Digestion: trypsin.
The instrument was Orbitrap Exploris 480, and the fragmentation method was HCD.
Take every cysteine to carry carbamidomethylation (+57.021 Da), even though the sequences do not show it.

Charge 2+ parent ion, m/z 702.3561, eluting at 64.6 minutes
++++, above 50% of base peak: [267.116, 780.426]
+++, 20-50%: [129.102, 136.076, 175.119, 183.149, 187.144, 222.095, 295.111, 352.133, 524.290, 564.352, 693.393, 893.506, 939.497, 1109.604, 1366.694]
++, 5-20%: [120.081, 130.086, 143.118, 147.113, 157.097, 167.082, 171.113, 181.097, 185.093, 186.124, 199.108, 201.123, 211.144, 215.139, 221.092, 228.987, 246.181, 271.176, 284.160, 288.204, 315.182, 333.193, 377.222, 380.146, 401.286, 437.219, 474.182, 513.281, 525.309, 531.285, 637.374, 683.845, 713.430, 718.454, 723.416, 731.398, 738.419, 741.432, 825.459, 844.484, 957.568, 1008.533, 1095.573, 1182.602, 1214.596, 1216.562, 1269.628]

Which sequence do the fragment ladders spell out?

The neutral mass is 1402.698 Da for the 2+ precursor at m/z 702.3561.

y ions: C-terminus first, starting mass water plus a proton (19.018):
y1 147.113: +128.095 = K
y2 246.181: +99.068 = V
y3 377.222: +131.041 = M
y4 524.290: +147.068 = F
y5 637.374: +113.084 = L/I
y6 738.419: +101.045 = T
y7 825.459: +87.040 = S
y8 939.497: +114.038 = N
y10 1109.604: +170.107 = a gap, perhaps A + V, or G + L/I
Delta (MH+ - last y): 294.10 = a gap, perhaps F + M(+15.99), or M + Y

Stepping through the b ions from the N-terminus, beginning from a proton (1.007):
b2 295.111: +294.104 = a gap, perhaps F + M(+15.99), or M + Y
b3 352.133: +57.022 = G

The complement of y 939.497 lies 113.08 from b 352.133: L/I

Result: {294.104}GLNSTLFMVK, incomplete where a mass is shown. Mass does not tell L from I, so L stands for either.

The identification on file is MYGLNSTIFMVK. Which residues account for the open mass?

Gap 294.104 -> MY (294.104)
Calculated mass 1402.699 Da; observed 1402.698 Da.

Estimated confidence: high, 99%
Ions assigned: 120.081 is immonium F | 129.102 is y1-H2O | 130.086 is y1-NH3 | 136.076 is immonium Y | 147.113 is y1 | 246.181 is y2 | 267.116 is a2 | 295.111 is b2 | 352.133 is b3 | 377.222 is y3 | 524.290 is y4 | 637.374 is y5 | 738.419 is y6 | 825.459 is y7 | 939.497 is y8 | 1109.604 is y10